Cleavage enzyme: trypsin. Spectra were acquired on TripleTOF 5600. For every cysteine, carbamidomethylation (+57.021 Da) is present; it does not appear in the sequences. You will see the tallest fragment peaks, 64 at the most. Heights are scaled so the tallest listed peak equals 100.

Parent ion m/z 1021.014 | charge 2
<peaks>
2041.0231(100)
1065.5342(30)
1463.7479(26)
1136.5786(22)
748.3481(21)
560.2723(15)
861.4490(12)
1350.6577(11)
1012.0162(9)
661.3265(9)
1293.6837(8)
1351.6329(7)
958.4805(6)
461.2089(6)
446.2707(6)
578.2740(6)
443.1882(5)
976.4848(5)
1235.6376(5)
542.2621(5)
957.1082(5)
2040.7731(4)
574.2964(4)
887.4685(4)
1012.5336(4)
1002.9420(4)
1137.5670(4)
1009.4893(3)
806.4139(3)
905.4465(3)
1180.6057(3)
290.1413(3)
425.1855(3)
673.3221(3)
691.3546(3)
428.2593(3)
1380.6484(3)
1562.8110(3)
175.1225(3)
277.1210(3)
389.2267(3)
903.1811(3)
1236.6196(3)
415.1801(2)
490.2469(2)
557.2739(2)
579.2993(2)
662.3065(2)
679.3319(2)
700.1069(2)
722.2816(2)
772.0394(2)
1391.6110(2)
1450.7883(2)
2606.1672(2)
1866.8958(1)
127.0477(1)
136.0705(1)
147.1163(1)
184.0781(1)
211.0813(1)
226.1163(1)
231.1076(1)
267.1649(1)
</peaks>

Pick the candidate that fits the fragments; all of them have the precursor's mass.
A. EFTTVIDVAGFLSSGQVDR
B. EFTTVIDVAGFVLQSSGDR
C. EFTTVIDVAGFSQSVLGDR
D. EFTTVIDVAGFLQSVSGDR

EFTTVIDVAGFLSSGQVDR (A).

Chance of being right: 99%
Peak assignments:
277.1210: b2
290.1413: y2
461.2089: b4-H2O
557.2739: y5-NH3
560.2723: b5-H2O
574.2964: y5
578.2740: b5
661.3265: y6
691.3546: b6
748.3481: y7
861.4490: y8
887.4685: b8-H2O
905.4465: b8
958.4805: b9-H2O
976.4848: b9
1012.0162: precursor-H2O^2
1065.5342: y10
1136.5786: y11
1180.6057: b11
1235.6376: y12
1293.6837: b12
1350.6577: y13
1463.7479: y14
1562.8110: y15
1866.8958: b18
2041.0231: precursor